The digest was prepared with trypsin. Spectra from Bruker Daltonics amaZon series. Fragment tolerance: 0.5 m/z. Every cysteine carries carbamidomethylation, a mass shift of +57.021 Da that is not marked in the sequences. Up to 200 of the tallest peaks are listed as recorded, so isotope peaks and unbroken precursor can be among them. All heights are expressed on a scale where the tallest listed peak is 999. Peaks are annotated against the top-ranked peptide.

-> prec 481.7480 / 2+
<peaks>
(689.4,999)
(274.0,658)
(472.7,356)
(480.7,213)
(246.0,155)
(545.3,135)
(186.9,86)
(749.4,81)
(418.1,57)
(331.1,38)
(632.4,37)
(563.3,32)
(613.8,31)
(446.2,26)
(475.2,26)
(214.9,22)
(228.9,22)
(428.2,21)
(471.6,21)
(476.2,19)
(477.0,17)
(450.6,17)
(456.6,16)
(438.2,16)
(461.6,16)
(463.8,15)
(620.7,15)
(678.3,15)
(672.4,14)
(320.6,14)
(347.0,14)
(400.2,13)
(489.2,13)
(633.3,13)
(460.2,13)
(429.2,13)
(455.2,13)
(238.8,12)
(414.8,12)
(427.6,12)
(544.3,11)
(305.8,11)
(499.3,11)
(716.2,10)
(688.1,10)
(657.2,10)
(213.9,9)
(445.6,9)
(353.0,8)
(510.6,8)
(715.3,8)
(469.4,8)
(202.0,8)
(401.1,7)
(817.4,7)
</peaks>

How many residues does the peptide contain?
Residue count: 9.

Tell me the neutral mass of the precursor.
Evaluating 2 × (m/z − 1.00728) gives 961.481 Da.

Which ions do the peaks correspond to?
y5 545.3
y6 632.4
y7 689.4
b2 274.0
b3 331.1
b4 418.1
a2 246.0
prec-18^2+ 472.7
y6 M+1 633.3

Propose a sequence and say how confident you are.
SWGSPTVTK
Confidence: 0.95

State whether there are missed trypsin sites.
It has none.